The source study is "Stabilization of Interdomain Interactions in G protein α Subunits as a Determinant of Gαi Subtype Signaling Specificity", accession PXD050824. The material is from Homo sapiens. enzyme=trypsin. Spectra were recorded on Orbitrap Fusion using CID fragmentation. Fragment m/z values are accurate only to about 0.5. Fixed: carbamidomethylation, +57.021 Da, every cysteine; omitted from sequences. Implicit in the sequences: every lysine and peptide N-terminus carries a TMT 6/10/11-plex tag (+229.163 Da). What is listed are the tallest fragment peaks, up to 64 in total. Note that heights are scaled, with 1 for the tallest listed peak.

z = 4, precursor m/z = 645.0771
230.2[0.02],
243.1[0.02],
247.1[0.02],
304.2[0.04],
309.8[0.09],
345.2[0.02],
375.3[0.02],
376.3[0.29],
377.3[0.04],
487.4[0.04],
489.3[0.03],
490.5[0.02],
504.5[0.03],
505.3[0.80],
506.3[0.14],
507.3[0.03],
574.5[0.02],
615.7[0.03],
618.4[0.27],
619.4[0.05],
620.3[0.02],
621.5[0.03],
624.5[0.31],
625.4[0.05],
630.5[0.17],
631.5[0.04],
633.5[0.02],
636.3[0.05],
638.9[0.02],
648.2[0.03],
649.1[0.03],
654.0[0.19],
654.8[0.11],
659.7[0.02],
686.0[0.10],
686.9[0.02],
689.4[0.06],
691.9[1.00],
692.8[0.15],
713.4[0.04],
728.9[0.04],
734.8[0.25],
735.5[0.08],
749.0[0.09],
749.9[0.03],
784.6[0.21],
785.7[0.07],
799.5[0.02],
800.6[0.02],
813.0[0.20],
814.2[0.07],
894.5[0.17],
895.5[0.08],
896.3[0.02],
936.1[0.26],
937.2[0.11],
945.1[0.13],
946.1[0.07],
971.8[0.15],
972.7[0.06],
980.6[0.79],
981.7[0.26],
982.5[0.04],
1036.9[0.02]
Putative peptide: MQQYTEHFMAAGYTAIEK, near certain
PTMs: only the fixed ones
Molecular formula: C110[13C]8H179N25[15N]2O33S2
Share of listed intensity explained: 48%
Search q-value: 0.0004
Organism: Homo sapiens
Stretches of unproven order: M1-Q2, Q3-M9, A11-G12
Peak labels:
m/z 505.3: y2
m/z 980.6: b15^2+
m/z 376.3: y1
m/z 618.4: y3
m/z 936.1: b14-H2O^2+
m/z 784.6: b11^2+ or y12^2+
m/z 813.0: b12^2+
m/z 894.5: b13^2+
m/z 506.3: y2 isotope
m/z 945.1: b14^2+
m/z 749.0: b10^2+
m/z 309.8: y3^2+
m/z 689.4: y4
m/z 619.4: y3 isotope
m/z 487.4: y2-H2O
m/z 713.4: b9^2+
m/z 377.3: y1 isotope
m/z 489.3: b2
m/z 345.2: y4^2+